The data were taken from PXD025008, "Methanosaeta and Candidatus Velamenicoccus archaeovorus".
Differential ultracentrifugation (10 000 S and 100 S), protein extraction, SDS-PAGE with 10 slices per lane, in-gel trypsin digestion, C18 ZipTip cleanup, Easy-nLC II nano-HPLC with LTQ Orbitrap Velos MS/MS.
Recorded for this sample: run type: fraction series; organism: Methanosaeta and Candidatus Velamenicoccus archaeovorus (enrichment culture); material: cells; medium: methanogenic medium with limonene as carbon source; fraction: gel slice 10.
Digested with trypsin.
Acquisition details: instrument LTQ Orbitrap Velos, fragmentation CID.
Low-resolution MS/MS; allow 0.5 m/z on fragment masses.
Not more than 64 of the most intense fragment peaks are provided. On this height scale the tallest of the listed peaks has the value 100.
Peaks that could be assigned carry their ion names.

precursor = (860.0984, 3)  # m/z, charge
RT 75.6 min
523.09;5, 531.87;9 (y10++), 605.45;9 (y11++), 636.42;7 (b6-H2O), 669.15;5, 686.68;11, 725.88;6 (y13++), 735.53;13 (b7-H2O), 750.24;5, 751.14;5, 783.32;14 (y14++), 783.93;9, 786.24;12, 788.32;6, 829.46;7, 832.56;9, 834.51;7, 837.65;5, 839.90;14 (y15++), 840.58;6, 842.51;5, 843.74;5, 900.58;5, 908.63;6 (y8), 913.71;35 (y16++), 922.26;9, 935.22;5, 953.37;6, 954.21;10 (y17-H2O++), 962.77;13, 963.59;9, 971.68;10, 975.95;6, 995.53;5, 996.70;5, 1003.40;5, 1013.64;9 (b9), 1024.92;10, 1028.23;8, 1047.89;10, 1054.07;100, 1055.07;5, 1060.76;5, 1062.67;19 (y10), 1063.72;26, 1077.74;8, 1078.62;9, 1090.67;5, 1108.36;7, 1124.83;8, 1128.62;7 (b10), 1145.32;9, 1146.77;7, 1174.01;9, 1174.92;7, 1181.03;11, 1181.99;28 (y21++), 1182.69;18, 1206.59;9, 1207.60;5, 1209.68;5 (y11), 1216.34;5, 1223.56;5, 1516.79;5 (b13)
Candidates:
  NTPLDIVFLDIQM[+15.9949]PGM[+15.9949]DGMAVLR (confidence 0.45)
  NTPLDIVFLDIQM[+15.9949]PGMDGM[+15.9949]AVLR (confidence 0.40)